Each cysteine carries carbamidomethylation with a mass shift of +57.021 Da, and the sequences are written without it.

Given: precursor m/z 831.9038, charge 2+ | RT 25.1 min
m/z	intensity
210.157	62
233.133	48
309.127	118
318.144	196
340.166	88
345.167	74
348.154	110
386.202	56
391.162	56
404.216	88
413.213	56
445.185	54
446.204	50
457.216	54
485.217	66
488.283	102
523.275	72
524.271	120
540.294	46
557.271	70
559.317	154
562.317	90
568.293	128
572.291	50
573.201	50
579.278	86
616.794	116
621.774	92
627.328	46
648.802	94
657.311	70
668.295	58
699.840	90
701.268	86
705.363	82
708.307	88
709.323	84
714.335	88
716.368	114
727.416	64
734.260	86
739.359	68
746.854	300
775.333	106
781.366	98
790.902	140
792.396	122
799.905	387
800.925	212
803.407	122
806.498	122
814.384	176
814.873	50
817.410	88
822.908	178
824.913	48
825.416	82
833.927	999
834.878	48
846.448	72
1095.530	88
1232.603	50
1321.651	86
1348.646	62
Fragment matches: 488.283 (y5+) | 559.317 (y6+ +A) | 1095.530 (y11+) | 1232.603 (y12+ +H) | 616.794 (y12++) | 746.854 (y14++ +M(+15.99)L) | 318.144 (b3+ +IGM(+15.99)) | 568.293 (b5+ +LH) | 739.359 (b7+ +GN) | 709.323 (b14++) | 540.294 (a5+) | 799.905 (prec-CH4SO++) | 822.908 (prec-H2O++)
Proposed sequence: IGM(+15.99)LHGNSMFANAGVK
Match confidence: 99%
Runners-up: none
Modified residues: oxidation on M3
Chemical formula: C71H115N21O21S2
Monoisotopic mass: 1661.8018 Da
Bonds covered: 8 of 15
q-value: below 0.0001

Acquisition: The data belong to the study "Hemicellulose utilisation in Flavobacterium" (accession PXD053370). The sample was taken from Flavobacterium sp. F52. The sample: strain: DSM2064 (UW101); material: whole cells; medium: minimal A medium with xyloglucan. Protease: trypsin. The peptides were measured on Orbitrap Fusion.